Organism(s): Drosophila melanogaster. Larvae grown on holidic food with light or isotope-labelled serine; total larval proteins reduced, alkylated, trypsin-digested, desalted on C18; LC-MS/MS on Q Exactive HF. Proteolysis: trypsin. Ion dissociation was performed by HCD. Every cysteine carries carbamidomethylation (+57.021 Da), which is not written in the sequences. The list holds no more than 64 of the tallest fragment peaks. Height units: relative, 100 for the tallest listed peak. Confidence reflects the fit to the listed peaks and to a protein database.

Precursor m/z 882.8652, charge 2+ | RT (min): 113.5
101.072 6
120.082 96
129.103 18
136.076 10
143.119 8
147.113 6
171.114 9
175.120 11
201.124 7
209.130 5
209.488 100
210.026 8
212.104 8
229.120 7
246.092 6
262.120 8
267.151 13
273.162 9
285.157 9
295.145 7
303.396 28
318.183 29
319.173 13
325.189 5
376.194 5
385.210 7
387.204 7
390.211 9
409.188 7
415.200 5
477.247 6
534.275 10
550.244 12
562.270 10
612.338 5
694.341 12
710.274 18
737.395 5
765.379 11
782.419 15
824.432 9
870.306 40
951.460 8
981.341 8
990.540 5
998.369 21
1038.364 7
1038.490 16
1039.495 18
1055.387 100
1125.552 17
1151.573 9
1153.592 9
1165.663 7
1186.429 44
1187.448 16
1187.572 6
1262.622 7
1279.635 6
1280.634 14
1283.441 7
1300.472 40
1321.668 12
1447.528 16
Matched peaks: 175.12 [y1 +R], 319.17 [y3 +GS], 390.21 [y4 +A], 550.24 [y5 +C], 710.27 [y6 +C], 870.31 [y7 +C], 998.37 [y8 +Q], 1055.39 [y9 +G], 1186.43 [y10 +M], 1300.47 [y11 +N], 1447.53 [y12 +F], 171.11 [b2 +GL], 318.18 [b3 +F], 981.34 [y8-NH3], 1038.36 [y9-NH3], 1283.44 [y11-NH3], 562.27 [b5-NH3], 143.12 [a2], 246.09 [int(NM)], 262.12 [int(FN)], 267.15 [int(FF-CO)], 295.15 [int(FF)], 409.19 [int(FFN)], 101.07 [imm. Q], 120.08 [imm. F]
Likeliest peptide: GLFFNMGQCCCAGSR [99%]
Chemical formula: C71H109N23O22S4; Monoisotopic mass: 1763.7000 Da; Precursor mass error: +9.0 ppm; Cleavages seen: 12 of 14; Specificity: one end was not made by the enzyme; Stretches of unproven order: G1-L2, G13-S14